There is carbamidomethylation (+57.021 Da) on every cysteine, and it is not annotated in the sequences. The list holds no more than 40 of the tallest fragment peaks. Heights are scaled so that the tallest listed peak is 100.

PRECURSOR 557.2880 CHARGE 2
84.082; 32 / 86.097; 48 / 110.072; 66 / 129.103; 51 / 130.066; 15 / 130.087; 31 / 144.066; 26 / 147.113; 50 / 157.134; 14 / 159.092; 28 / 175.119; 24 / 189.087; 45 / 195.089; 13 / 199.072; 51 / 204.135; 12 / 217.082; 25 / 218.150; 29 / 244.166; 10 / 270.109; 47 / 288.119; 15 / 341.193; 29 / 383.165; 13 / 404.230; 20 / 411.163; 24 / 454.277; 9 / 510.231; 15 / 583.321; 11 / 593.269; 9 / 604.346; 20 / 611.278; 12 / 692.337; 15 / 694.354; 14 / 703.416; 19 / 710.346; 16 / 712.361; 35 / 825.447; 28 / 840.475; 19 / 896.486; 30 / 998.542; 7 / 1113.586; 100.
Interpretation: DTGHVTVWAK
Confidence in the match: 0.99
Modified residues: none
Calculated mass: 1112.5615 Da
Protein's organism: Streptomyces rimosus
Measured neutral mass: 1112.561 Da
Peak identities: imm. K-NH3 = 84.082 | imm. H = 110.072 | y(1)-H2O = 129.103 | y(1)-NH3 = 130.087 | y(1) = 147.113 | imm. W = 159.092 | a(2) = 189.087 | int. GH = 195.089 | b(2)-H2O = 199.072 | b(2) = 217.082 | y(2) = 218.150 | a(4) = 383.165 | y(3) = 404.230 | b(4) = 411.163 | b(5) = 510.231 | b(6)-H2O = 593.269 | y(5) = 604.346 | b(6) = 611.278 | b(7)-H2O = 692.337 | y(6) = 703.416 | b(7) = 710.346 | y(7) = 840.475 | y(9) = 998.542

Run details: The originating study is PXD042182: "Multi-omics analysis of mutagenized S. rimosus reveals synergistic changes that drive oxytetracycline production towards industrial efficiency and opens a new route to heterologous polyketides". Origin (species): Streptomyces rimosus subsp. rimosus. Recorded for this sample: material: cells. Proteolysis was carried out with trypsin. For these measurements the instrument was Q Exactive HF. The software merged each recognised isotope cluster into one peak at charge 1.